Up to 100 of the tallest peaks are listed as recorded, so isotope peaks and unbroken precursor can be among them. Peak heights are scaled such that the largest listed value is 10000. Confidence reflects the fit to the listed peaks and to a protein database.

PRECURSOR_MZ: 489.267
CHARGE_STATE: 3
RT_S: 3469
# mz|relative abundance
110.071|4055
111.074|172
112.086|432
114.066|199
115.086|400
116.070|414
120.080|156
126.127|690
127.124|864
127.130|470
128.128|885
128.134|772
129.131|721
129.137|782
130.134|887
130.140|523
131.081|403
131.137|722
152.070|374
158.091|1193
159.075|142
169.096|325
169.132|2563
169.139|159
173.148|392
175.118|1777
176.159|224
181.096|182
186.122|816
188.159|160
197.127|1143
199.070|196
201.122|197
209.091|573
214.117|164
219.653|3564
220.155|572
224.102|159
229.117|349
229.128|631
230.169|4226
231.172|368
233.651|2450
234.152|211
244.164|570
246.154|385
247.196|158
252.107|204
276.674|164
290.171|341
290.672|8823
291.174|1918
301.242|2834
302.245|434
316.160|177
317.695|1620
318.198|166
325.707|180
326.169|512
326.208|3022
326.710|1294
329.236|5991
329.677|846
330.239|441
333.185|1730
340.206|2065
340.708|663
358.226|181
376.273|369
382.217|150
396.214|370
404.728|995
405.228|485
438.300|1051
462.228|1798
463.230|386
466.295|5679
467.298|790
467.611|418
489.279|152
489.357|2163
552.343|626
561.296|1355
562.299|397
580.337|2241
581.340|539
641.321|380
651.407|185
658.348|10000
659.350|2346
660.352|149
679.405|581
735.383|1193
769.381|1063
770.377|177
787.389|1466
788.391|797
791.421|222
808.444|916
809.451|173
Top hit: (tmt)-VHNVEPVESAR (almost certain)
Modifications: a TMT 6/10/11-plex tag on the N-terminus | Backbone bonds with an ion: 10 of 10 | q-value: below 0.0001 | Stretches of unproven order: none
Annotation: y1 = 175.118 | y2 = 246.154 | y3 = 333.185 | y4 = 462.228 | y5 = 561.296 | y6 = 658.348 | y6^2 = 329.677 | y7 = 787.389 | b1 = 329.236 | b2 = 466.295 | b2^2 = 233.651 | b3 = 580.337 | b3^2 = 290.672 | b4 = 679.405 | b4^2 = 340.206 | b5 = 808.444 | b5^2 = 404.728 | y1-NH3 = 158.091 | y2-NH3 = 229.128 | y3-NH3 = 316.160 | y6-NH3 = 641.321 | y7-H2O = 769.381 | b5-NH3 = 791.421 | b5-NH3^2 = 396.214 | a1 = 301.242 | a2 = 438.300 | a3 = 552.343 | a4 = 651.407 | SA-CO internal = 131.081 | SA internal = 159.075 | PV-CO internal = 169.132 | NV-CO internal = 186.122 | PV internal = 197.127 | VE-CO internal = 201.122 | NV internal = 214.117 | VE internal = 229.117 | HN internal = 252.107 | VEP internal = 326.169 | imm(H) = 110.071 | imm(R-NH3) = 112.086 | tag ion = 230.169 | reporter = 126.127 | reporter = 127.124 | reporter = 127.130 | reporter = 128.128 | reporter = 128.134 | reporter = 129.131 | reporter = 129.137 | reporter = 130.134 | reporter = 130.140 | reporter = 131.137 | imm(H) 13C = 111.074 | tag ion 13C = 231.172 | b2^2 13C = 234.152 | b3^2 13C = 291.174 | a1 13C = 302.245 | b1 13C = 330.239 | b4^2 13C = 340.708 | b5^2 13C = 405.228 | y4 13C = 463.230 | b2 13C = 467.298 | y5 13C = 562.299 | b3 13C = 581.340 | y6 13C = 659.350 | y6 13C2 = 660.352 | y7 13C = 788.391 | b5 13C = 809.451

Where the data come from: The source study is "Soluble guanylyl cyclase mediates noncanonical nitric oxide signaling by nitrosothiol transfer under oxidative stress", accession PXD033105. Species listed for the study: Mus musculus and Rattus norvegicus. Peptides were generated by digestion with trypsin. Instrument for these spectra: Q Exactive HF.